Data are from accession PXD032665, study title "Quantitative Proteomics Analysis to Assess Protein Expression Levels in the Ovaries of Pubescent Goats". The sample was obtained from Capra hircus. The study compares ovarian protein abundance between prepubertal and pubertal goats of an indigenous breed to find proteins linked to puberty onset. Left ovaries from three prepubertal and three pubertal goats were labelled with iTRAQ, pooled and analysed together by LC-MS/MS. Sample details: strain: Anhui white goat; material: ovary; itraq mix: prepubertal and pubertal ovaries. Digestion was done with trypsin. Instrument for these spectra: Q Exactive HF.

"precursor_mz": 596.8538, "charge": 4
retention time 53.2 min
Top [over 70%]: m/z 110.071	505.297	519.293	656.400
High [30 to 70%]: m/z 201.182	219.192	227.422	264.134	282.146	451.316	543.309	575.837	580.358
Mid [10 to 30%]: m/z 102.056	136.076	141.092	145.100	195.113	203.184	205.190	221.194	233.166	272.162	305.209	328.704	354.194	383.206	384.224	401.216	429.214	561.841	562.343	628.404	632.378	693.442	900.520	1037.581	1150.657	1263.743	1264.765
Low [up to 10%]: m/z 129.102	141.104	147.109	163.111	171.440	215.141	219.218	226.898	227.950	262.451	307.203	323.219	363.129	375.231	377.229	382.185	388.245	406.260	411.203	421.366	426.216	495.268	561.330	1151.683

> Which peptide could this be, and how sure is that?
(itraq8)-THLPFHLLPPSFLEK(itraq8), 0.99

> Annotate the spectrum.
102.056 imm. E | 110.071 imm. H | 195.113 internal-PP | 272.162 b_2++ | 305.209 cleaved tag | 328.704 b_3++ | 377.229 b_4++ | 382.185 internal-PFH | 384.224 b_7+++ | 406.260 b_1 | 429.214 internal-PPSF | 451.316 y_1 | 495.268 internal-HLPF | 519.293 b_6++ | 561.330 y_7++ | 562.343 y_2-H2O | 575.837 b_7++ | 580.358 y_2 | 628.404 a_3 | 632.378 b_8++ | 656.400 b_3 | 693.442 y_3 | 900.520 b_5 | 1037.581 b_6 | 1150.657 b_7 | 1263.743 b_8

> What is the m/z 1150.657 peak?
m/z 1150.657 is b_7: the first 7 residues (THLPFHL), charge 1+.

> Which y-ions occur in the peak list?
y1, y2, y3 and y7.

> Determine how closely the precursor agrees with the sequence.
The m/z calculates to 596.8542, so the error is -0.7 ppm.